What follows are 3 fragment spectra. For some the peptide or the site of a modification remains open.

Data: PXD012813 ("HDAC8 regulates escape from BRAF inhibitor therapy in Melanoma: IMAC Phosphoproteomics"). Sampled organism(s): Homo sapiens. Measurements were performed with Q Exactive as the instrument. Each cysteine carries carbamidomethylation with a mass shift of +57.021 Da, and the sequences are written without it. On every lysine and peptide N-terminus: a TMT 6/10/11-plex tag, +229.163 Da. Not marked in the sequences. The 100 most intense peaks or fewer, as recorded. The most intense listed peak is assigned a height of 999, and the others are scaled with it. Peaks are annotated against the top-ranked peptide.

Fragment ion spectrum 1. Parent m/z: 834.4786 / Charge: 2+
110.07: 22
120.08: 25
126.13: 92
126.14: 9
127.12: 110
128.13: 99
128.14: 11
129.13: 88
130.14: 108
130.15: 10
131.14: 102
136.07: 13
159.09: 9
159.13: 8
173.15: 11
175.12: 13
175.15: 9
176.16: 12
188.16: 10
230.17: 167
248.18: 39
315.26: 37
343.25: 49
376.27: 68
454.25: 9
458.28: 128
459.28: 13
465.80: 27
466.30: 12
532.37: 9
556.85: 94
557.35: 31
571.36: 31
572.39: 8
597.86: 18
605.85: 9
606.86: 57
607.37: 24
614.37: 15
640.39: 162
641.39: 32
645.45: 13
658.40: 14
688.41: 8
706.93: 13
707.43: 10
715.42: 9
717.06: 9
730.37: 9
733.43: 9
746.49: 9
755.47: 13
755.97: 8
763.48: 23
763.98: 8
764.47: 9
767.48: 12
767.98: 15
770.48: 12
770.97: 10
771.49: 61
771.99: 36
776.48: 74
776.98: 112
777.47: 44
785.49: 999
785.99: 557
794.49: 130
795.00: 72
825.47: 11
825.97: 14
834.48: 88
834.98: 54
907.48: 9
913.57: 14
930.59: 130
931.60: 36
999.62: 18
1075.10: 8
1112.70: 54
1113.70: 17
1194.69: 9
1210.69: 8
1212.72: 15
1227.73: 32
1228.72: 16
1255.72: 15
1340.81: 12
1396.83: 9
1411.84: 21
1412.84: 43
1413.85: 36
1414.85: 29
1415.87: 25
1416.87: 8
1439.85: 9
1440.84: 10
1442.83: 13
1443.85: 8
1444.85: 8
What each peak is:
m/z 376.27: y1 +K
m/z 532.37: y2 +R
m/z 645.45: y3 +L
m/z 930.59: y6 +PST
m/z 465.80: y6++
m/z 343.25: b1 +I
m/z 458.28: b2 +D
m/z 571.36: b3 +I
m/z 913.57: y6-NH3
m/z 999.62: y7-H3PO4
m/z 1112.70: y8-H3PO4
m/z 556.85: y8-H3PO4++
m/z 1227.73: y9-H3PO4
m/z 614.37: y9-H3PO4++
m/z 640.39: b4-H3PO4
m/z 1194.69: b9-H3PO4
m/z 597.86: b9-H3PO4++
m/z 315.26: a1
m/z 785.49: prec-H3PO4++
m/z 825.47: prec-H2O++
m/z 825.97: prec-NH3++
m/z 834.48: prec++
m/z 230.17: tag ion
m/z 126.13: reporter ion
m/z 126.14: reporter ion
m/z 127.12: reporter ion
m/z 128.13: reporter ion
m/z 129.13: reporter ion
m/z 130.14: reporter ion
m/z 131.14: reporter ion
m/z 459.28: b2 13C
m/z 466.30: y6++ 13C
m/z 557.35: y8-H3PO4++ 13C
m/z 641.39: b4-H3PO4 13C
m/z 785.99: prec-H3PO4++ 13C
m/z 834.98: prec++ 13C
m/z 931.60: y6 13C
m/z 1113.70: y8-H3PO4 13C
m/z 1228.72: y9-H3PO4 13C
Interpretation: IDIS(ph)PSTLRK (firm)
Explained intensity: 73%
From protein: Bcl-2-associated transcription factor 1 (BCLAF1, Q9NYF8)
Protein positions: 655-664
Observed mass: 1666.943 Da

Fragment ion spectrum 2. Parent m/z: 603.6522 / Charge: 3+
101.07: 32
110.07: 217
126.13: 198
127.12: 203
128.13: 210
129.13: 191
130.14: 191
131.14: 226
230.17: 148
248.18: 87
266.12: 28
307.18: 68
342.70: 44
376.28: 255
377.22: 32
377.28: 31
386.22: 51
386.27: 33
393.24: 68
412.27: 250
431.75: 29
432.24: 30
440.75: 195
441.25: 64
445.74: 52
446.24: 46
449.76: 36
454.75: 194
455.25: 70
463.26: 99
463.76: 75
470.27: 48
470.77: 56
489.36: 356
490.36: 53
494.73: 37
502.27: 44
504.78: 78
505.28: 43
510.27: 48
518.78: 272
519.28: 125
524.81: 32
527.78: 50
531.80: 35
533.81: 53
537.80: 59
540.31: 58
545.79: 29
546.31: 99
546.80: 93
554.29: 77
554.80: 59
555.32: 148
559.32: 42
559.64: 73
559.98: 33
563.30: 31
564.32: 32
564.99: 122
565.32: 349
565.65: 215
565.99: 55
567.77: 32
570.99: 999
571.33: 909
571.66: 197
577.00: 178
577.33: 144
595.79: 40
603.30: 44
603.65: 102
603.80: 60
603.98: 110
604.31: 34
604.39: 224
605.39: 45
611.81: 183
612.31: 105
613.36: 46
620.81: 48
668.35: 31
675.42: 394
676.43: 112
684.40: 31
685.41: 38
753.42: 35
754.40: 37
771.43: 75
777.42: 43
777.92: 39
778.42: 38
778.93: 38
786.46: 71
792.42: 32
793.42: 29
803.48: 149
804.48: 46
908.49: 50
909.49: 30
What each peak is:
m/z 376.28: y1 +K
m/z 489.36: y2 +I
m/z 675.42: y4 +AD
m/z 803.48: y5 +Q
m/z 470.77: y6++ +H
m/z 386.27: b1 +R
m/z 567.77: b8++
m/z 786.46: y5-NH3
m/z 393.24: y5-H2O++
m/z 613.36: b4-H3PO4
m/z 307.18: b4-H3PO4++
m/z 684.40: b5-H3PO4
m/z 342.70: b5-H3PO4++
m/z 771.43: b6-H3PO4
m/z 386.22: b6-H3PO4++
m/z 908.49: b7-H3PO4
m/z 454.75: b7-H3PO4++
m/z 494.73: b7-H2O++
m/z 518.78: b8-H3PO4++
m/z 554.29: b9-H3PO4++
m/z 611.81: b10-H3PO4++
m/z 668.35: b11-H3PO4++
m/z 570.99: prec-H3PO4+++
m/z 603.65: prec+++
m/z 266.12: int. HQ
m/z 101.07: Imm-Q
m/z 110.07: Imm-H
m/z 230.17: tag ion
m/z 126.13: reporter ion
m/z 127.12: reporter ion
m/z 128.13: reporter ion
m/z 129.13: reporter ion
m/z 130.14: reporter ion
m/z 131.14: reporter ion
m/z 377.28: y1 13C
m/z 455.25: b7-H3PO4++ 13C
m/z 490.36: y2 13C
m/z 519.28: b8-H3PO4++ 13C
m/z 554.80: b9-H3PO4++ 13C
m/z 571.33: prec-H3PO4+++ 13C
m/z 571.66: prec-H3PO4+++ 13C2
m/z 603.98: prec+++ 13C
m/z 604.31: prec+++ 13C2
m/z 612.31: b10-H3PO4++ 13C
m/z 676.43: y4 13C
m/z 804.48: y5 13C
m/z 909.49: b7-H3PO4 13C
Interpretation: RSAS(ph)ASHQADIK (fair); RS(ph)ASASHQADIK (speculative)
The fragments leave the site open.
From protein: Delta(14)-sterol reductase LBR (LBR, Q14739)
Protein positions: 96-107
Observed mass: 1807.935 Da

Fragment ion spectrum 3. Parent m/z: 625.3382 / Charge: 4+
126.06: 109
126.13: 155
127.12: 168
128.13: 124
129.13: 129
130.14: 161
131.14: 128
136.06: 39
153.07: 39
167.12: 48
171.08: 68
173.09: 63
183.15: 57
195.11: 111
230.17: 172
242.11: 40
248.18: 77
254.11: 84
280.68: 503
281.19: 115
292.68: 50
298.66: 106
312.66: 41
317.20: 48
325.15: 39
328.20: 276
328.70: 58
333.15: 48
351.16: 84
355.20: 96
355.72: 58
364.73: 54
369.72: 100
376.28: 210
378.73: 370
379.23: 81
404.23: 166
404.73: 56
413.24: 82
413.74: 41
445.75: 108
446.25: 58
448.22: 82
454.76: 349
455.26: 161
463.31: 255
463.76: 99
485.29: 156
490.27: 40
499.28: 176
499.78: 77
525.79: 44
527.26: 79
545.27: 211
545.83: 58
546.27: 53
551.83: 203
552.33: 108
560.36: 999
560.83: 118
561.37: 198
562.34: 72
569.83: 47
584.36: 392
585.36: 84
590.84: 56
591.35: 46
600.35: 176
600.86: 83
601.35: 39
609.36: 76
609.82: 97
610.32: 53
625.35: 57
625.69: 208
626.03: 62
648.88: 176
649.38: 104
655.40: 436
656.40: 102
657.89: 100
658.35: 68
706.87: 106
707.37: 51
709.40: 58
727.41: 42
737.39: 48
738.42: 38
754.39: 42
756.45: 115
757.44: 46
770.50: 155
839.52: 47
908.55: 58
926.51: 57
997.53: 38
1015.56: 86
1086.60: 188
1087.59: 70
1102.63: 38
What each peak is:
m/z 376.28: y1 +K
m/z 463.31: y2 +S
m/z 560.36: y3 +P
m/z 280.68: y3++
m/z 770.50: y5 +PL
m/z 609.82: y9++
m/z 706.87: y11++ +PP
m/z 317.20: b1 +S
m/z 485.29: b3 +PA
m/z 584.36: b4 +V
m/z 655.40: b5 +A
m/z 756.45: b6 +T
m/z 1015.56: b9 +STA
m/z 1086.60: b10 +A
m/z 839.52: y6-H3PO4
m/z 560.83: y9-H3PO4++
m/z 609.36: y10-H3PO4++
m/z 657.89: y11-H3PO4++
m/z 926.51: b8-H2O
m/z 625.35: prec++++
m/z 167.12: int. PP-CO
m/z 173.09: int. AT
m/z 195.11: int. PP
m/z 230.17: tag ion
m/z 126.13: reporter ion
m/z 127.12: reporter ion
m/z 128.13: reporter ion
m/z 129.13: reporter ion
m/z 130.14: reporter ion
m/z 131.14: reporter ion
m/z 281.19: y3++ 13C
m/z 561.37: y3 13C
m/z 585.36: b4 13C
m/z 610.32: y9++ 13C
m/z 656.40: b5 13C
m/z 707.37: y11++ 13C
m/z 757.44: b6 13C
m/z 1087.59: b10 13C
Interpretation: SPAVATSTAAPPPPSS(ph)PLPSK (good); SPAVATSTAAPPPPS(ph)SPLPSK (speculative)
The fragments leave the site open.
Explained intensity: 52%
From protein: Ubiquitin-associated protein 2-like (UBAP2L, Q14157)
Protein positions: 439-459
Observed mass: 2497.324 Da